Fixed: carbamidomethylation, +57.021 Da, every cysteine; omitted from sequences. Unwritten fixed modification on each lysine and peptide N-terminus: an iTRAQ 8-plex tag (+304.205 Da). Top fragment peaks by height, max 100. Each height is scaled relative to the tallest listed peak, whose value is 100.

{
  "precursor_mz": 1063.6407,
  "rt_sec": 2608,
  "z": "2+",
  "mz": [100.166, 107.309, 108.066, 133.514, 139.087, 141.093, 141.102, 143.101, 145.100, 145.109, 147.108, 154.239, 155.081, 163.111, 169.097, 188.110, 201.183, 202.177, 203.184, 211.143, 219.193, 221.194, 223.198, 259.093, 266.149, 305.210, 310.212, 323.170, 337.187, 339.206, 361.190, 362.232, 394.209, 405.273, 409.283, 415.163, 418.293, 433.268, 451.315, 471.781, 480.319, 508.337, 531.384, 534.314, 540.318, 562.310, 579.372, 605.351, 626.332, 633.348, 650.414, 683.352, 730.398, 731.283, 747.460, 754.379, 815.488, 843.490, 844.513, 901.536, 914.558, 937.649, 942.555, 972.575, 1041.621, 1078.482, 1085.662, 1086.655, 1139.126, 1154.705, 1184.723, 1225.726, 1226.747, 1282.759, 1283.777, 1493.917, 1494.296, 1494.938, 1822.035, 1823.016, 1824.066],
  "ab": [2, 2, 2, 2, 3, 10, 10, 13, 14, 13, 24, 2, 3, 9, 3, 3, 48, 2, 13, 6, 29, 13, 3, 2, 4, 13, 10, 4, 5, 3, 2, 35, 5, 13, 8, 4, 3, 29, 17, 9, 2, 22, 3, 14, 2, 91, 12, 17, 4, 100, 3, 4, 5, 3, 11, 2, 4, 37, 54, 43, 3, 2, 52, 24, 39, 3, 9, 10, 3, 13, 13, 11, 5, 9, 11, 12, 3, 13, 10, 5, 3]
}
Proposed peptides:
* GAEAPLVVIAGPPAAGK: 99%
Modifications: only the fixed ones
Molecular formula: C83[13C]14H164N24[15N]2O26
Monoisotopic mass: 2125.2720 Da
Termini: one end was not made by the enzyme
Residues the ladder does not order: none
Ions assigned:
451.315 → y1
508.337 → y2
579.372 → y3
650.414 → y4
747.460 → y5
844.513 → y6
901.536 → y7
972.575 → y8
1085.662 → y9
1184.723 → y10
1283.777 → y11
1493.917 → y13
362.232 → b1
433.268 → b2
562.310 → b3
633.348 → b4
730.398 → b5
843.490 → b6
942.555 → b7
1041.621 → b8
1154.705 → b9
1225.726 → b10
1282.759 → b11
405.273 → a2
534.314 → a3
605.351 → a4
815.488 → a6
914.558 → a7
141.102 → internal-AP-CO
155.081 → internal-GP
169.097 → internal-AP
211.143 → internal-PL
266.149 → internal-PPA
310.212 → internal-PLV
323.170 → internal-AGPP
337.187 → internal-PPAA
394.209 → internal-PPAAG
305.210 → tag ion

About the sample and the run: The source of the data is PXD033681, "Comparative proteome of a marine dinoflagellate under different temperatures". Origin (species): Prorocentrum donghaiense. The study asks how temperature changes the proteome of the marine dinoflagellate Prorocentrum donghaiense. Cultures were acclimated semi-continuously at 19, 22, 25 and 28 °C, and two biological replicates per temperature were combined in one iTRAQ 8-plex set that was fractionated before LC-MS/MS. The digest was prepared with trypsin. Acquired on Q Exactive with HCD.